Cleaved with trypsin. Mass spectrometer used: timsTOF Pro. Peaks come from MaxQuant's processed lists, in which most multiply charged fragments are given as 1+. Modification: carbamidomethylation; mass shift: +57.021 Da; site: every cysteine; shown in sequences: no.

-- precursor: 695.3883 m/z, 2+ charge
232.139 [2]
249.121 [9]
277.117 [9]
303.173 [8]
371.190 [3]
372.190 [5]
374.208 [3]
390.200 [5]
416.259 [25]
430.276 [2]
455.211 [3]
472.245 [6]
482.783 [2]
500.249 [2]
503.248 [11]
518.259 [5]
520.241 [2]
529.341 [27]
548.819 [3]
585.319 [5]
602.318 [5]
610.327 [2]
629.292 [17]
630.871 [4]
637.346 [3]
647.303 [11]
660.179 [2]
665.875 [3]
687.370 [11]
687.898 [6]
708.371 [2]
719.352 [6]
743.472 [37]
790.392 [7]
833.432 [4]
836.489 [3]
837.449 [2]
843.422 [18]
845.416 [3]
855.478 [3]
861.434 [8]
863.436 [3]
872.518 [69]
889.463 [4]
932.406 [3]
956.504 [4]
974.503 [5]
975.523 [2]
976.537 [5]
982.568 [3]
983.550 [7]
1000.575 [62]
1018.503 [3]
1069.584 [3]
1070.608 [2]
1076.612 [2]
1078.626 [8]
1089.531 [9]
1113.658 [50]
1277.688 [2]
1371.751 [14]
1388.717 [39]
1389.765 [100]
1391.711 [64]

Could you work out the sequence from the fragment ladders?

At charge 2+, a precursor m/z of 695.3883 gives a neutral mass of 1388.762 Da.

For the y series, read from the C-terminus and start from water plus a proton (19.018):
y2 303.173: +284.155 = possibly Q + R (order not shown)
y3 416.259: +113.086 = L/I
y4 529.341: +113.082 = L/I
y ion 743.472: +214.131 = possibly L/I + T (order not shown)
y ion 872.518: +129.046 = E
y ion 1000.575: +128.057 = Q
y ion 1113.658: +113.083 = L/I
MH+ minus the last y ion: 276.11 = possibly E + F (order not shown)

For the b series, read from the N-terminus and start from a proton (1.007):
b2 277.117: +276.110 = possibly E + F (order not shown)
b3 390.200: +113.083 = L/I
b4 518.259: +128.059 = Q
b5 647.303: +129.044 = E
b ion 861.434: +214.131 = possibly L/I + T (order not shown)
b ion 974.503: +113.069 = L/I
Whole peptide (MH+, less water) minus the last b ion: 397.26 = a stretch of undetermined residues

Result: [276.110]LQE[214.131]LL[284.155], incomplete where a mass is shown. L stands for leucine or isoleucine, which have the same mass.

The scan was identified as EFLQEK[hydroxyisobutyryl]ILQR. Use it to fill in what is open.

EF weighs 276.111, for the gap of 276.110.
K[hydroxyisobutyryl] weighs 214.132, for the gap of 214.131.
QR weighs 284.160, for the gap of 284.155.
The peptide's calculated mass is 1388.766 Da.

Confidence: 90%
Fragment matches:
* 249.12 = a2
* 277.12 = b2
* 303.17 = y2
* 371.19 = LQE internal
* 372.19 = b3-H2O
* 390.20 = b3
* 416.26 = y3
* 500.25 = b4-H2O
* 518.26 = b4
* 529.34 = y4
* 548.82 = y8-NH3++
* 585.32 = LQEK[hydroxyisobutyryl] internal
* 629.29 = b5-H2O
* 630.87 = y9++
* 647.30 = b5
* 743.47 = y5
* 833.43 = a6
* 843.42 = b6-H2O
* 855.48 = y6-NH3
* 861.43 = b6
* 872.52 = y6
* 956.50 = b7-H2O
* 974.50 = b7
* 982.57 = y7-H2O
* 983.55 = y7-NH3
* 1000.58 = y7
* 1069.58 = b8-H2O
* 1113.66 = y8
* 1389.77 = precursor